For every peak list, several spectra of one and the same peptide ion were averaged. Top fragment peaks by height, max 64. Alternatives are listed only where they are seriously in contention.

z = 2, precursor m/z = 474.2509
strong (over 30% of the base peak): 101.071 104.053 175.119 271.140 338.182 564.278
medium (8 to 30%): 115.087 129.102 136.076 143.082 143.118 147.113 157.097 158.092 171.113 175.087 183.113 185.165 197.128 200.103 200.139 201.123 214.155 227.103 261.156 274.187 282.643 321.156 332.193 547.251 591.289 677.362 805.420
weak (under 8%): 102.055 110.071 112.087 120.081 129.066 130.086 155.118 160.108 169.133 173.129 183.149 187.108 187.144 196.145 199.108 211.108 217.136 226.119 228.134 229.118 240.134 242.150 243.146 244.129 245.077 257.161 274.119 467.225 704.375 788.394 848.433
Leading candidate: AAQIPEYR
Chance of being right: 99%
Modified residues: none
Theoretical neutral mass: 946.4872 Da
Matched intensity: 59%
Cleavages seen: 6 of 7
Species: Escherichia coli
Matched peaks:
| m/z | ion |
|---|---|
| 101.071 | imm. Q |
| 102.055 | imm. E |
| 112.087 | imm. R-NH3 |
| 115.087 | a2 |
| 136.076 | imm. Y |
| 143.082 | b2 |
| 158.092 | y1-NH3 |
| 175.119 | y1 |
| 199.108 | PE-CO internal |
| 200.103 | AQ internal |
| 214.155 | QI-CO internal |
| 227.103 | PE internal |
| 242.150 | QI internal |
| 243.146 | a3 |
| 271.140 | b3 |
| 282.643 | y4 2+ |
| 321.156 | y2-NH3 |
| 338.182 | y2 |
| 467.225 | y3 |
| 547.251 | y4-NH3 |
| 564.278 | y4 |
| 677.362 | y5 |
| 788.394 | y6-NH3 |
| 805.420 | y6 |

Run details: Organism of origin: Escherichia coli. Dissociation method: HCD.